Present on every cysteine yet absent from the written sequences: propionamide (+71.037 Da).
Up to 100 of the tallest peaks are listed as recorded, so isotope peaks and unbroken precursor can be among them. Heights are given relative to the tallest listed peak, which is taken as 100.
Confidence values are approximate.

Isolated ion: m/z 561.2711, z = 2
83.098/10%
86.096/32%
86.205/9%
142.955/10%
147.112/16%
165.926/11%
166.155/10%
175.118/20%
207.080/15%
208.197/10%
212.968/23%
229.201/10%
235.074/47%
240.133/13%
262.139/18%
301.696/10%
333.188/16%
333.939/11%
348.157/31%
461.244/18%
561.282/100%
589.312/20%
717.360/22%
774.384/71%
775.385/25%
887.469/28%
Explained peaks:
86.10 → L/I immonium
175.12 → y1
207.08 → a2
235.07 → b2
333.19 → y3
348.16 → b3
461.24 → y4
589.31 → y5
717.36 → y6
774.38 → y7
775.39 → y7 isotope
887.47 → y8
Interpretation: M(ox)SLGQQQSAR [0.99]
Monoisotopic mass: 1120.5295 Da | Error: -1.7 ppm | Bond coverage: 7 of 9 | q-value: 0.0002 | Organism: Bos taurus | Precursor neutral mass: 1120.528 Da | Stretches of unproven order: M1-S2, S8-A9

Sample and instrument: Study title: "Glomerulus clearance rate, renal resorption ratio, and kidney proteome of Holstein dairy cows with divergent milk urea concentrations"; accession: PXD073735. Sample origin: Bos taurus. Sample details: strain: German Holstein; material: kidney cortex and medulla; medium: total mixed ration, 15% crude protein. Cleaved with trypsin. Spectrometer: Q Exactive HF.